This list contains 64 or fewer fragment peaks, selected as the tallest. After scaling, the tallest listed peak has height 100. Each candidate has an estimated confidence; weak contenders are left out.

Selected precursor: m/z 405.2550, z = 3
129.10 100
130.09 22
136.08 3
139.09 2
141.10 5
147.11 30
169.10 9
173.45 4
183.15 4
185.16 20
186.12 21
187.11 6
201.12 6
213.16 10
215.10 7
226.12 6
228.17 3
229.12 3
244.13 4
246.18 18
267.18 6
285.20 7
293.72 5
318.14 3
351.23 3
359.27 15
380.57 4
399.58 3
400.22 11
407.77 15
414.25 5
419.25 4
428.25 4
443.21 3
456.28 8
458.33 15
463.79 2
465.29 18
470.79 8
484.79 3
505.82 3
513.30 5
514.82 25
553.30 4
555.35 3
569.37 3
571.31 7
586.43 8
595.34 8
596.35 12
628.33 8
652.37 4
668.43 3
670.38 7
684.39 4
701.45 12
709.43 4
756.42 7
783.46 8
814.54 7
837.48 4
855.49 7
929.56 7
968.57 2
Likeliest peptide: GKVDLDKVIVK 99%
Mods: none; Mass error: -0.8 ppm; Share of listed intensity explained: 80%; Bond coverage: 9 of 10; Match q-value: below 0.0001; From protein: ABC transporter, substrate-binding protein, family 5 (CLOSTASPAR_00787, C0CUY6); Protein's organism: [Clostridium] asparagiforme; Measured neutral mass: 1212.743 Da
Annotation: 147.11 (y1), 246.18 (y2), 359.27 (y3), 458.33 (y4), 586.43 (y5), 293.72 (y5++), 701.45 (y6), 351.23 (y6++), 814.54 (y7), 407.77 (y7++), 929.56 (y8), 465.29 (y8++), 514.82 (y9++), 186.12 (b2), 400.22 (b4), 513.30 (b5), 628.33 (b6), 756.42 (b7), 855.49 (b8), 428.25 (b8++), 968.57 (b9), 484.79 (b9++), 129.10 (y1-H2O), 130.09 (y1-NH3), 228.17 (y2-H2O), 456.28 (y8-H2O++), 505.82 (y9-H2O++), 169.10 (b2-NH3), 267.18 (b3-H2O), 837.48 (b8-H2O), 419.25 (b8-H2O++), 399.58 (p-NH3+++), 185.16 (int VI-CO), 187.11 (int VD-CO), 201.12 (int DL-CO), 213.16 (int VI), 215.10 (int VD), 229.12 (int DL), 244.13 (int DK), 443.21 (int VDLD)

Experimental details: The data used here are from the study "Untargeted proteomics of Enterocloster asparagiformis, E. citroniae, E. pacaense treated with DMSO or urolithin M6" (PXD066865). The sample: material: cell lysate; treatment: vehicle (DMSO); time: 4 h. Proteins were proteolysed with trypsin. Spectra were acquired on Orbitrap Fusion.